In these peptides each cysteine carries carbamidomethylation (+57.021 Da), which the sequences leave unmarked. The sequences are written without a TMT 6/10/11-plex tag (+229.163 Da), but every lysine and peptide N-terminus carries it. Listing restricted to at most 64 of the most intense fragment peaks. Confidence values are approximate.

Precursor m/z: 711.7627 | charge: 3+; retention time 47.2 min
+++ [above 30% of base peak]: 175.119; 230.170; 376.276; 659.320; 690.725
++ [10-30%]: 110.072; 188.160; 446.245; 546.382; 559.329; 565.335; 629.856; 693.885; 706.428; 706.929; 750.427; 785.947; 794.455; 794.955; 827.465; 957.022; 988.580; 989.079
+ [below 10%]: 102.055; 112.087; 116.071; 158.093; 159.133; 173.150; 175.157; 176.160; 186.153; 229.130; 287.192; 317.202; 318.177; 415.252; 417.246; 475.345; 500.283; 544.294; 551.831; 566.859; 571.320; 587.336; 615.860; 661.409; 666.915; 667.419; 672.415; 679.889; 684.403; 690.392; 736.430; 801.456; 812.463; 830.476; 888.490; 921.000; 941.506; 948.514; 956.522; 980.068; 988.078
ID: SELLESLNKDAVK
Assignment confidence: 0.99
Calculated mass: 2132.2661 Da; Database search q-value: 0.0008; Observed mass: 2132.266 Da; Residues the ladder does not order: N8-K9
Peak identities: imm E = 102.055, intact tag = 230.170, b1 = 317.202, y1 = 376.276, b2 = 446.245, y2 = 475.345, y3 = 546.382, b3 = 559.329, y6(2+) = 566.859, internal NKD = 587.336, y4 = 661.409, y8(2+) = 666.915, y8(2+) M+1 = 667.419, b4 = 672.415, b10-NH3(2+) = 785.947, b10(2+) = 794.455, b10(2+) M+1 = 794.955, b5 = 801.456, b6 = 888.490

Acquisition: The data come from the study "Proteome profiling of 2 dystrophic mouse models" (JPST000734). Species of origin: Mus musculus. Conditions of this sample: strain: C57BL/6 background; material: tibialis anterior muscle; health: mixed: healthy and Duchenne muscular dystrophy models; time: 16 weeks of age; multiplexed genotypes: wild type, mdx, mdx52 (3 mice each); fraction: IEF fraction 59. Digested with trypsin. Acquisition: HCD on Q Exactive.